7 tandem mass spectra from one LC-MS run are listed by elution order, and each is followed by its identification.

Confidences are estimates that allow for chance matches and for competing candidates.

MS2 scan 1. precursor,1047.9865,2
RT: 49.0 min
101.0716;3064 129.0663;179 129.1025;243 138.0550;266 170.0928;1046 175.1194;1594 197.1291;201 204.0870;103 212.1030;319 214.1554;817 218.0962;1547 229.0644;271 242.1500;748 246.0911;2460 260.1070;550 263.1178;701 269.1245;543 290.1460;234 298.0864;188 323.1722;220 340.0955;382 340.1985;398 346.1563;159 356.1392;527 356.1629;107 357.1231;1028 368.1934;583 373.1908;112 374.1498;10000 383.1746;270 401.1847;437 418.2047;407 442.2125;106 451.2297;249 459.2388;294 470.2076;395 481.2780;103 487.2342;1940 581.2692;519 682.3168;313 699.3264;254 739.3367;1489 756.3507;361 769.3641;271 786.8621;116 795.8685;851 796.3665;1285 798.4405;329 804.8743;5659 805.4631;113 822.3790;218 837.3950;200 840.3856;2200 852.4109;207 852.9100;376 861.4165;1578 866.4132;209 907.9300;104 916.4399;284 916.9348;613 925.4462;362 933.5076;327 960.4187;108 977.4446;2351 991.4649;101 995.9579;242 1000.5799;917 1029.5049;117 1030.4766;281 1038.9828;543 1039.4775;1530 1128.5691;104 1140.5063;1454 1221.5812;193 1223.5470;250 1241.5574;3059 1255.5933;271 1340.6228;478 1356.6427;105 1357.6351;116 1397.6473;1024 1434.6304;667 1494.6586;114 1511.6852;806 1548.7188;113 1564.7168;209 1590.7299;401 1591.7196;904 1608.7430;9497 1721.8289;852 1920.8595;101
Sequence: NMQLPNGVTYHTGTYQDR (almost certain, 99%)
Elemental formula: C89H135N27O30S
Species: Homo sapiens
Residues whose order the peaks leave open: N1-M2
Assigned peaks:
b3	374.1498
y14	1608.7430
y14²⁺	804.8743
immonium Q	101.0716
y10	1241.5574
b2	246.0911
y8	977.4446
y7	840.3856
b4	487.2342
y1	175.1194
y15²⁺	861.4165
a2	218.0962
precursor-NH3²⁺	1039.4775
y6	739.3367
y9	1140.5063
y14-NH3²⁺	796.3665
b3-NH3	357.1231
y12	1397.6473
y14-NH3	1591.7196
y15	1721.8289
y14-H2O²⁺	795.8685
int. QL-CO	214.1554
y13	1511.6852
int. QL	242.1500
y16-NH3²⁺	916.9348
int. PNGV	368.1934
int. MQ	260.1070
int. PNG	269.1245
precursor-H2O²⁺	1038.9828
b3-H2O	356.1392
y4	581.2692
y11	1340.6228
y3	418.2047
y14-H2O	1590.7299
b4-NH3	470.2076
y15-NH3²⁺	852.9100
y16²⁺	925.4462
y13²⁺	756.3507
int. PN	212.1030
y5	682.3168
a4	459.2388
y16-H2O²⁺	916.4399
b11	1255.5933
b2-NH3	229.0644
y12²⁺	699.3264
y10-H2O	1223.5470
y2	290.1460
y7-H2O	822.3790
y15-H2O²⁺	852.4109
b8-NH3	837.3950
a3	346.1563
b12 M+1	1357.6351
y13-NH3	1494.6586
int. MQL	373.1908
y8-NH3	960.4187
b12	1356.6427
b17	1920.8595

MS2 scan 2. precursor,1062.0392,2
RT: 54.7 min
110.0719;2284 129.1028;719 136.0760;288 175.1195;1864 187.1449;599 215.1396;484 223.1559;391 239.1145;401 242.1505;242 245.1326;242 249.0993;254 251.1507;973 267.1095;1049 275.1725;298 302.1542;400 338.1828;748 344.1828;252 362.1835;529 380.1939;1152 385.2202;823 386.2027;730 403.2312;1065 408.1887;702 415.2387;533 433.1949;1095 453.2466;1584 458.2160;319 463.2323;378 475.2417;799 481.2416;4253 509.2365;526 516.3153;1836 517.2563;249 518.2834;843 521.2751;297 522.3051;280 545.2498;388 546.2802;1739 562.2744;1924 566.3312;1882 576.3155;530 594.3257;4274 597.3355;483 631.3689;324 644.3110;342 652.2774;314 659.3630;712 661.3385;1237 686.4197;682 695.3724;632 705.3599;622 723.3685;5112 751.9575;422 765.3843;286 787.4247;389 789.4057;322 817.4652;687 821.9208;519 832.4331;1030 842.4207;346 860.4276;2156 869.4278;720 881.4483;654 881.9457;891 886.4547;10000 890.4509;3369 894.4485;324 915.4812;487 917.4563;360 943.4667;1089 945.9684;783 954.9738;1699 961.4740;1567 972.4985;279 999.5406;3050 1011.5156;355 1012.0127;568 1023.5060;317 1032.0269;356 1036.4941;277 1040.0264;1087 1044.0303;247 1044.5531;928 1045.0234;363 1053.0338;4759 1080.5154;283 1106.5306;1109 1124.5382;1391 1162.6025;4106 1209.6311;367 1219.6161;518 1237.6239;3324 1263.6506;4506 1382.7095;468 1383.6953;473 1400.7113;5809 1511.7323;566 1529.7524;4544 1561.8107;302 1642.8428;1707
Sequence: TLEHLEHTYLPQVSHYR (almost certain, 99%)
Elemental formula: C96H143N27O28
Species: Homo sapiens
Residues whose order the peaks leave open: none
Assigned peaks:
y7	886.4547
y11	1400.7113
b6	723.3685
precursor-H2O²⁺	1053.0338
y12	1529.7524
y10	1263.6506
b5	594.3257
b4	481.2416
y9	1162.6025
y14²⁺	890.4509
b10	1237.6239
y8	999.5406
immonium H	110.0719
b7	860.4276
y4	562.2744
a5	566.3312
y1	175.1195
y13	1642.8428
y15²⁺	954.9738
a4	453.2466
b8	961.4740
b9	1124.5382
y5	661.3385
int. LEH	380.1939
b9-H2O	1106.5306
b8-H2O	943.4667
int. EH	267.1095
a7	832.4331
int. HL	251.1507
y14-NH3²⁺	881.9457
y3	475.2417
y15-H2O²⁺	945.9684
y2	338.1828
y7-NH3	869.4278
y14-H2O²⁺	881.4483
a6	695.3724
b6-H2O	705.3599
a2	187.1449
y16²⁺ M+1	1012.0127
y12-H2O	1511.7323
b5-H2O	576.3155
int. LEH-H2O	362.1835
int. EHLE	509.2365
y13²⁺	821.9208
b10-H2O	1219.6161
b2	215.1396
y11-NH3	1383.6953
y11-H2O	1382.7095
int. HT	239.1145
int. HL-CO	223.1559
y4-NH3	545.2498
b4-H2O	463.2323
a10	1209.6311
y16²⁺	1011.5156
b7-H2O	842.4207
y5-NH3	644.3110
y6	789.4057
y3-NH3	458.2160
b13	1561.8107
immonium Y	136.0760
y12²⁺	765.3843
int. EH-H2O	249.0993
b3	344.1828
int. HLEH	517.2563

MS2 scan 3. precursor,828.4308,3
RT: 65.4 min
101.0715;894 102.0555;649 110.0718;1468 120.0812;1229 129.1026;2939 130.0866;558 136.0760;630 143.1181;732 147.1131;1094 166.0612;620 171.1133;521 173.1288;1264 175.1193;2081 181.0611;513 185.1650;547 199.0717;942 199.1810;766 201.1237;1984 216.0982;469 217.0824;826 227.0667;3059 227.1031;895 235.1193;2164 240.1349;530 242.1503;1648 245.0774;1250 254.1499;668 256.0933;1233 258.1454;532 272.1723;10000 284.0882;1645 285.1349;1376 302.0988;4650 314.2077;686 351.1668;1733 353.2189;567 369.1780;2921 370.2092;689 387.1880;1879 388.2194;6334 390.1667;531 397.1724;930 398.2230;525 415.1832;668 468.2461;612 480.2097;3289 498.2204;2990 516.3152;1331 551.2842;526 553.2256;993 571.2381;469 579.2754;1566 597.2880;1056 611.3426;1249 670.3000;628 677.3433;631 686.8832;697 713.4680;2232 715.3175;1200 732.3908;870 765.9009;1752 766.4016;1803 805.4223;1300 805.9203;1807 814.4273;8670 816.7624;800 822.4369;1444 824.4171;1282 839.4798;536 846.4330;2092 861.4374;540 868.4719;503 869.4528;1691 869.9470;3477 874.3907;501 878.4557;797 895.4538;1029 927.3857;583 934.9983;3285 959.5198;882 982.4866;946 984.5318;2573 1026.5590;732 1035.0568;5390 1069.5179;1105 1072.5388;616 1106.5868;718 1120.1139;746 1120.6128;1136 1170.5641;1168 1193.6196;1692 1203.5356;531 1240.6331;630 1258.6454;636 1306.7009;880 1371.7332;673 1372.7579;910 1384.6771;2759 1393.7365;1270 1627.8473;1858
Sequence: EDGLTVIQPHSLSFINSEKPSGK (almost certain, 99%)
Elemental formula: C109H175N29O37
Species: Homo sapiens
Residues whose order the peaks leave open: E1-D2, S17-E18, P20-G22
Assigned peaks:
y15²⁺	814.4273
y4	388.2194
y19²⁺	1035.0568
b3	302.0988
y16-NH3²⁺	869.9470
y17²⁺	934.9983
b2-H2O	227.0667
b5-H2O	498.2204
y1-H2O	129.1026
y18²⁺	984.5318
int. PH	235.1193
y8	846.4330
int. TV	201.1237
a4	387.1880
y15	1627.8473
y15-NH3²⁺	805.9203
y14²⁺ M+1	766.4016
y14²⁺	765.9009
y11	1193.6196
y16-H2O²⁺	869.4528
int. IQ	242.1503
b3-H2O	284.0882
immonium H	110.0718
precursor-H2O³⁺	822.4369
y5	516.3152
y15-H2O²⁺	805.4223
y13	1393.7365
int. TV-CO	173.1288
b2	245.0774
immonium F	120.0812
y21²⁺ M+1	1120.6128
y1	147.1131
b6-H2O	597.2880
b4-H2O	397.1724
immonium Q	101.0715
y9	959.5198
y12	1306.7009
y7	732.3908
a2	217.0824
y16²⁺	878.4557
y21²⁺	1120.1139
int. GL-CO	143.1181
y10	1106.5868
y4-H2O	370.2092
int. LTV	314.2077
b4	415.1832
a1	102.0555
b10-H2O	1072.5388
y1-NH3	130.0866
int. EK	258.1454
int. EK-H2O	240.1349
int. GL	171.1133

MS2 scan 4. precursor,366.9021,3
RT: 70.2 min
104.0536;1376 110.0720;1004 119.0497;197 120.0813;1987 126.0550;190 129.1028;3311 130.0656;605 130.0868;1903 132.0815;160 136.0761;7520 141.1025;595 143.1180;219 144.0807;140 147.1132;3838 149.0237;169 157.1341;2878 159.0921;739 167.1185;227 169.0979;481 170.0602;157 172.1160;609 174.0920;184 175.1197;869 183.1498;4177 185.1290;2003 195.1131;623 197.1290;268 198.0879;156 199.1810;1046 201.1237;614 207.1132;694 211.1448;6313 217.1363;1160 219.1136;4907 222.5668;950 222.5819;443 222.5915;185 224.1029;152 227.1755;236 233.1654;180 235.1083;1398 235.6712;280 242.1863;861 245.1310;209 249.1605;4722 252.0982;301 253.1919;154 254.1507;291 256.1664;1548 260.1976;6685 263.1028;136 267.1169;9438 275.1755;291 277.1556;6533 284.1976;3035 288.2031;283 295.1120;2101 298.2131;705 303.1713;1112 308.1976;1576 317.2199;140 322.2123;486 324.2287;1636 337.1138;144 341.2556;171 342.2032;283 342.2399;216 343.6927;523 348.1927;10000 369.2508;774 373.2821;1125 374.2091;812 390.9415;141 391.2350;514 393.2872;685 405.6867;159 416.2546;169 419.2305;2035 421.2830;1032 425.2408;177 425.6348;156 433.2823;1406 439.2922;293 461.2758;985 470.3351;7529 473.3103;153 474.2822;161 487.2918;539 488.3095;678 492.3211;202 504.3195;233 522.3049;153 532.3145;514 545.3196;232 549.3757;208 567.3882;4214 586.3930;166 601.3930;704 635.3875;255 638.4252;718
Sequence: YLAIAPPIIK (almost certain, 99%)
Elemental formula: C55H91N11O12
Species: Homo sapiens
Residues whose order the peaks leave open: Y1-L2
Assigned peaks:
b3	348.1927
y4	470.3351
immonium Y	136.0761
y2	260.1976
b2	277.1556
int. PI	211.1448
a2	249.1605
y5	567.3882
int. PI-CO	183.1498
y1	147.1132
y1-H2O	129.1028
y5²⁺	284.1976
int. LA-CO	157.1341
int. LA	185.1290
y1-NH3	130.0868
int. PII	324.2287
int. PPI	308.1976
int. AIA	256.1664
a4	433.2823
y3	373.2821
int. II-CO	199.1810
int. PPII	421.2830
b4	461.2758
y2-H2O	242.1863
int. LAIA	369.2508
y6	638.4252
int. LAI	298.2131
int. PP	195.1131
int. AP-CO	141.1025
b5	532.3145
int. AP	169.0979
y4²⁺	235.6712
int. II	227.1755
a5	504.3195
int. PP-CO	167.1185

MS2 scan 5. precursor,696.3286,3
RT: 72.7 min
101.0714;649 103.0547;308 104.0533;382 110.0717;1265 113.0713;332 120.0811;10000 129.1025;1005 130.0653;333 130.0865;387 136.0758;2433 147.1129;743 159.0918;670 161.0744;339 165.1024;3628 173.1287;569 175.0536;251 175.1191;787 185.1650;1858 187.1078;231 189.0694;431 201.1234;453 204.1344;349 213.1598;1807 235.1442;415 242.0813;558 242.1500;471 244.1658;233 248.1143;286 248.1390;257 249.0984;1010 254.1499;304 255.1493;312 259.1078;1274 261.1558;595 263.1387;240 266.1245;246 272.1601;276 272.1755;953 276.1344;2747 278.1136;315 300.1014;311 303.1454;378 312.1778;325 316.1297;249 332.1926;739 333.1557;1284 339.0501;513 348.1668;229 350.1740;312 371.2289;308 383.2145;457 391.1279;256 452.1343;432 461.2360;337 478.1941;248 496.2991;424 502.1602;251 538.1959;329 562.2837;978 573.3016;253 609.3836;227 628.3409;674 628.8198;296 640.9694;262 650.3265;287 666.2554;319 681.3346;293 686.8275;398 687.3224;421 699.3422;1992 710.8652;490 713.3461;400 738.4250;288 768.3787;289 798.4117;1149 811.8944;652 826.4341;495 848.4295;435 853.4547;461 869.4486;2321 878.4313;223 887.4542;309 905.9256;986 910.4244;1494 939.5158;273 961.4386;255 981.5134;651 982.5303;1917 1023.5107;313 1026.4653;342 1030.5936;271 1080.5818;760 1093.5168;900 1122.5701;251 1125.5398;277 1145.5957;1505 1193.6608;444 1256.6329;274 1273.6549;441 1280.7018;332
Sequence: FQGMSDFQYLAVHTEAGGK with an M+1 precursor (highly likely, 90%)
Elemental formula: C93H136N24O29S
Species: Homo sapiens
Residues whose order the peaks leave open: F1-Q2
Assigned peaks:
immonium F	120.0811
b2	276.1344
immonium Y	136.0758
y9	869.4486
y7	699.3422
y10	982.5303
y11	1145.5957
b3	333.1557
b2-NH3	259.1078
immonium H	110.0717
y8	798.4117
y1-H2O	129.1025
y17²⁺	905.9256
y6	562.2837
y1	147.1129
y4	332.1926
y15²⁺	811.8944
immonium Q	101.0714
y3	261.1558
y13²⁺	710.8652
y12	1273.6549
int. GM	189.0694
y1-NH3	130.0865
immonium M	104.0533
y2	204.1344
int. GM-CO	161.0744
y5	461.2360
b6	666.2554
y7²⁺	350.1740
y12-NH3²⁺	628.8198
y7-H2O	681.3346
y14²⁺	768.3787
y12-NH3	1256.6329
a2	248.1390
int. GMSD	391.1279
b18-H2O²⁺	961.4386
y11²⁺	573.3016
b3-NH3	316.1297
int. SDFQ	478.1941
y2-NH3	187.1078

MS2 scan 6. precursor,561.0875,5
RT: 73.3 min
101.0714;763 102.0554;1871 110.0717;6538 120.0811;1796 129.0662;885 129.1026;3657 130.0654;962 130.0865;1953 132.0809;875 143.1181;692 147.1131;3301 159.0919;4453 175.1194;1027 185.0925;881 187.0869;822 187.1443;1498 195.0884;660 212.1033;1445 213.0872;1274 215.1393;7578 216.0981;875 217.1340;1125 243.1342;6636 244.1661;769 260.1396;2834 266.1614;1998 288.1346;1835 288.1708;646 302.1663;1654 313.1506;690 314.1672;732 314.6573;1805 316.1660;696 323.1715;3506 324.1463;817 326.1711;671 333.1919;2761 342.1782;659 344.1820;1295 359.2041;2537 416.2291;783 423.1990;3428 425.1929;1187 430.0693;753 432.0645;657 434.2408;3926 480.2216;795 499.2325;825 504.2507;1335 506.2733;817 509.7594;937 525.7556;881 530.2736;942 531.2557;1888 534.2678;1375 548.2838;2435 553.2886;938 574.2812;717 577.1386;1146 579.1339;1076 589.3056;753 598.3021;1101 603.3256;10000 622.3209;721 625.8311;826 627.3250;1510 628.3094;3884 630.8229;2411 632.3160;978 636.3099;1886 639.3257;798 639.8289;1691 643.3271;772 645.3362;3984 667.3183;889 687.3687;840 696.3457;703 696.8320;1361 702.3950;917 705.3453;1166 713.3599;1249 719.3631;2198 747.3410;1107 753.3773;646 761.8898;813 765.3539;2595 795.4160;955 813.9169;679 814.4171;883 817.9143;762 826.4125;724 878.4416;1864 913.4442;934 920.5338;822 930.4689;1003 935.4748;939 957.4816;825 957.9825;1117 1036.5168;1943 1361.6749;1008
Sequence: IETWHKPDLGTLENVHGLDPNTWK with an M+1 precursor (highly likely, 90%)
Elemental formula: C127H190N34O38
Species: Homo sapiens
Residues whose order the peaks leave open: I1-E2, W4-H5, P7-D8, L9-G10, E13-N14, L18-D19
Assigned peaks:
a2	215.1393
b2	243.1342
immonium H	110.0717
immonium W	159.0919
y5	645.3362
y3	434.2408
y5-NH3	628.3094
y1-H2O	129.1026
y5²⁺	323.1715
int. HGLD	423.1990
y1	147.1131
int. TW-CO	260.1396
y2	333.1919
y4	548.2838
b11-H2O²⁺	630.8229
b19³⁺	719.3631
int. HK	266.1614
y1-NH3	130.0865
y4-NH3	531.2557
immonium E	102.0554
int. TW	288.1346
y5-NH3²⁺	314.6573
b11²⁺	639.8289
y5-H2O	627.3250
int. PN	212.1033
y9²⁺	534.2678
y12-NH3²⁺	696.8320
b8²⁺	504.2507
b3	344.1820
int. PD	213.0872
int. TWH	425.1929
y12²⁺	705.3453
y8	930.4689
y11-NH3²⁺	632.3160
b6	795.4160
y4-H2O	530.2736
int. TWHK	553.2886
y8-NH3	913.4442
b5	667.3183
int. PD-CO	185.0925
y9-NH3²⁺	525.7556
int. NT	216.0981
b12-H2O²⁺	687.3687
int. PNTW	499.2325
int. WH	324.1463
y13²⁺	761.8898
a5	639.3257
int. ENVH	480.2216
y3-H2O	416.2291
b17³⁺	643.3271
b14²⁺	817.9143
b10²⁺	589.3056
y5-H2O²⁺	314.1672
y12-H2O²⁺	696.3457
y2-NH3	316.1660
int. PNT	313.1506
b3-H2O	326.1711
int. HG	195.0884
y13-NH3²⁺	753.3773

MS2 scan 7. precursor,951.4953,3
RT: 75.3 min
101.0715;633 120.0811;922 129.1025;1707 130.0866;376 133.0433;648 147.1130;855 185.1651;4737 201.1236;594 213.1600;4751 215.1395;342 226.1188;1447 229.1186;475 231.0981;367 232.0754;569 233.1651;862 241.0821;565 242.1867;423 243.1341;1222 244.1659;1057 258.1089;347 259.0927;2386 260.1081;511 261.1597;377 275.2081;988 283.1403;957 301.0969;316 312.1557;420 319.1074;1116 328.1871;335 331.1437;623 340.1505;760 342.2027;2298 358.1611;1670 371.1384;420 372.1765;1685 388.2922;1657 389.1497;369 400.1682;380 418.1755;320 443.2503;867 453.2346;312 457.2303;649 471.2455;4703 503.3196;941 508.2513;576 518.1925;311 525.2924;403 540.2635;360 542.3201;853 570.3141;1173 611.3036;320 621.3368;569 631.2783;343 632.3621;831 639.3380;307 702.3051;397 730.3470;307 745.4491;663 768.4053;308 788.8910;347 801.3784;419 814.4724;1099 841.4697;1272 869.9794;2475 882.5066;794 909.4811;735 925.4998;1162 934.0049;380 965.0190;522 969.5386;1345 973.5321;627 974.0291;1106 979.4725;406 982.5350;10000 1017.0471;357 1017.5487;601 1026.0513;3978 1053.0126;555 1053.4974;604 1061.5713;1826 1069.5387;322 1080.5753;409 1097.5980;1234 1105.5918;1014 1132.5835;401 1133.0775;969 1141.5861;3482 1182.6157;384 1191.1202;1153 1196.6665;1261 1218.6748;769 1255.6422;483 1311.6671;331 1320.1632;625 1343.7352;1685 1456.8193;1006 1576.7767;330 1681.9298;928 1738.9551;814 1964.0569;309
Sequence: VLEEVC(cam)ASPQGPGALFVQSHLEDLKK with an M+1 precursor (highly likely, 90%)
Elemental formula: C126H203N33O40S
Species: Homo sapiens
Residues whose order the peaks leave open: V1-L2, P12-A14
Assigned peaks:
y18²⁺	982.5350
b2	213.1600
a2	185.1651
b4	471.2455
y19²⁺	1026.0513
y21²⁺	1141.5861
y16²⁺	869.9794
int. EE	259.0927
b3	342.2027
y20²⁺	1061.5713
y1-H2O	129.1025
int. LEE	372.1765
y11	1343.7352
int. EEV	358.1611
y3	388.2922
int. PQ	226.1188
y8	969.5386
y15²⁺	841.4697
y10	1196.6665
y9	1097.5980
int. LE	243.1341
b5	570.3141
y17-NH3²⁺	925.4998
y22²⁺	1191.1202
int. C(cam)AS	319.1074
y18-NH3²⁺	974.0291
y12	1456.8193
y2	275.2081
y21-NH3²⁺	1133.0775
int. PQG	283.1403
y4	503.3196
y15	1681.9298
immonium F	120.0811
a4	443.2503
int. LF-CO	233.1651
y1	147.1130
a5	542.3201
y5	632.3621
y16	1738.9551
y7	882.5066
int. EEV-H2O	340.1505
y6	745.4491
immonium C(cam)	133.0433
immonium Q	101.0715
y18-H2O²⁺	973.5321
y24²⁺	1320.1632
int. VC(cam)A	331.1437
y19-H2O²⁺ M+1	1017.5487
int. EV-CO	201.1236
int. PQGPGA	508.2513
int. C(cam)A	232.0754
int. EE-H2O	241.0821
int. VC(cam)	260.1081
y23²⁺	1255.6422
int. EV	229.1186
int. LK	242.1867
int. EVC(cam)-H2O	371.1384
b7	801.3784
y9-NH3	1080.5753
y21-H2O²⁺	1132.5835
y22-NH3²⁺	1182.6157
y17²⁺	934.0049
int. LF	261.1597
y1-NH3	130.0866
int. EVC(cam)	389.1497
int. EE-CO	231.0981
y19-H2O²⁺	1017.0471
int. LE-CO	215.1395
int. VC(cam)AS	418.1755
int. C(cam)AS-H2O	301.0969
b4-H2O	453.2346
int. EEVC(cam)	518.1925
y18	1964.0569
b6	730.3470

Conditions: The biological material was derived from Homo sapiens. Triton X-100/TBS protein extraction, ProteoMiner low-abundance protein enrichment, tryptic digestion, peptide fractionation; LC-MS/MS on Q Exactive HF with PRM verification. The digestion used trypsin. The method of fragmentation was HCD.